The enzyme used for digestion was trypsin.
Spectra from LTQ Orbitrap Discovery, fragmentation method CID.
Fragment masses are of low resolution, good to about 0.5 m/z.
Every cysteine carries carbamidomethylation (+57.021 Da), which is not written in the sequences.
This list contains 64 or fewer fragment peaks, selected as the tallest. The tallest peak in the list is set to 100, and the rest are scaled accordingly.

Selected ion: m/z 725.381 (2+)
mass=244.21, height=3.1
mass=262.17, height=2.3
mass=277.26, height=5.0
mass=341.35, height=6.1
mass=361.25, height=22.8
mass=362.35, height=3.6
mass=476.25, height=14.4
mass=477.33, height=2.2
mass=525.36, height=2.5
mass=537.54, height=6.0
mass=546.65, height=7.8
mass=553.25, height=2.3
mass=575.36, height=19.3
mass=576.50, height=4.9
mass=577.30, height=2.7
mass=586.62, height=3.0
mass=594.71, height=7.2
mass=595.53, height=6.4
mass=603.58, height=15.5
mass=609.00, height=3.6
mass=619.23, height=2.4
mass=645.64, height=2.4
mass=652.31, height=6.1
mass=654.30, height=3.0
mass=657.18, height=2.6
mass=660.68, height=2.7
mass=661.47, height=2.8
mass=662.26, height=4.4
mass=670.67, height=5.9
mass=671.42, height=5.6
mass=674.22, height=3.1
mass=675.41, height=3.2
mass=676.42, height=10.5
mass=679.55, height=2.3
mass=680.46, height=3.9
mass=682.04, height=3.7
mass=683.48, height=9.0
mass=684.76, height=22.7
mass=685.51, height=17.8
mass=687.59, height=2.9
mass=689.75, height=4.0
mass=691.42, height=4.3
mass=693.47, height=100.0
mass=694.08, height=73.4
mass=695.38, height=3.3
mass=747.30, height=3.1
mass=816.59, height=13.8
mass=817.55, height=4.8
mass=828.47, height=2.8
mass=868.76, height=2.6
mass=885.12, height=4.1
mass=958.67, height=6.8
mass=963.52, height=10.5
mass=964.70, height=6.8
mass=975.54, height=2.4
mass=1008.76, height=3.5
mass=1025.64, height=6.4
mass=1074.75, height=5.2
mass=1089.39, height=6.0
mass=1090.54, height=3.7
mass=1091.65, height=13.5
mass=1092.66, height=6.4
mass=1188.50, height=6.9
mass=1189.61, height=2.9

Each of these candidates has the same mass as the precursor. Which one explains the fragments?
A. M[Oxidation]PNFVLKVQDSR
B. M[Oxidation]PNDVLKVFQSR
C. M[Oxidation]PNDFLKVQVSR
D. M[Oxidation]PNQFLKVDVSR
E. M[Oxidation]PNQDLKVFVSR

The answer is D.

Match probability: 99%
Assignments:
244.21 y2-H2O
262.17 y2
361.25 y3
362.35 y3 M+1
476.25 y4
477.33 y4 M+1
575.36 y5
576.50 y5 M+1
603.58 y10++
685.51 y6-H2O
747.30 b6
816.59 y7
817.55 y7 M+1
963.52 y8
964.70 y8 M+1
1091.65 y9
1092.66 y9 M+1